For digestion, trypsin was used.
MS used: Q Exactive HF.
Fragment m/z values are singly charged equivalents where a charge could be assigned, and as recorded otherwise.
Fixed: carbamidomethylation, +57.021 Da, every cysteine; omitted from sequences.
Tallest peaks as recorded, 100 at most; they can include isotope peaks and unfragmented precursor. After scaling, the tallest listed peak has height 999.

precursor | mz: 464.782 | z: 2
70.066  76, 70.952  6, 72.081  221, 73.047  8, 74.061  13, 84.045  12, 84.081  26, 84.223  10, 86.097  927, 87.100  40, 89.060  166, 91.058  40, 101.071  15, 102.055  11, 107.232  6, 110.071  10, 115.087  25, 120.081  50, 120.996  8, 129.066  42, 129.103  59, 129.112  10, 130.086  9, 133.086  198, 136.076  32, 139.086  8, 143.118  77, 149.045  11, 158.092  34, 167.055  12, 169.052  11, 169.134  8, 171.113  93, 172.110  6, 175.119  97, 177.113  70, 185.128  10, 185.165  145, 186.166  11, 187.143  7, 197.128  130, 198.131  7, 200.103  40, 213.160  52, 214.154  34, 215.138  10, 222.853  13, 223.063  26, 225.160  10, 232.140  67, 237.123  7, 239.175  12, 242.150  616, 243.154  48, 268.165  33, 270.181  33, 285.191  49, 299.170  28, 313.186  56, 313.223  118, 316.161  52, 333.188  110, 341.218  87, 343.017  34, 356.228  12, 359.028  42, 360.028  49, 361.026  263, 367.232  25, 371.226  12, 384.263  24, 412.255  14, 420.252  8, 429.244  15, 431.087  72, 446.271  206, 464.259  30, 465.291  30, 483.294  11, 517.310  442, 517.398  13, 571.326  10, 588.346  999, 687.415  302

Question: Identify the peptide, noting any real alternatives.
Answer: AGLVAALTGR
Estimated probability: 0.99

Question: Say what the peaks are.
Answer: 588.346 = y6; 86.097 = imm(L/I); 242.150 = b3; 517.310 = y5; 687.415 = y7; 72.081 = imm(V); 446.271 = y4; 185.165 = int LV-CO; 197.128 = int LT-H2O; 313.223 = a4; 333.188 = y3; 175.119 = y1; 171.113 = int GL; 341.218 = b4; 143.118 = int GL-CO; 232.140 = y2; 316.161 = y3-NH3; 213.160 = int LV; 243.154 = b3+i; 129.066 = b2; 87.100 = imm(L/I)+i; 158.092 = y1-NH3; 214.154 = a3; 270.181 = int GLV; 384.263 = a5; 101.071 = a2; 429.244 = y4-NH3; 412.255 = b5; 74.061 = imm(T); 483.294 = b6; 186.166 = int LV-CO+i; 129.112 = imm(R); 185.128 = int AL; 571.326 = y6-NH3; 215.138 = int LT; 187.143 = int LT-CO; 198.131 = int LT-H2O+i

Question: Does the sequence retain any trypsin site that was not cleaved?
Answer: No.

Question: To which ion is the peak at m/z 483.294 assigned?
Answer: The m/z 483.294 peak is b6, meaning the first 6 residues (AGLVAA), charge 1+.

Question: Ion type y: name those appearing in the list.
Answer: y1, y2, y3, y4, y5, y6 and y7.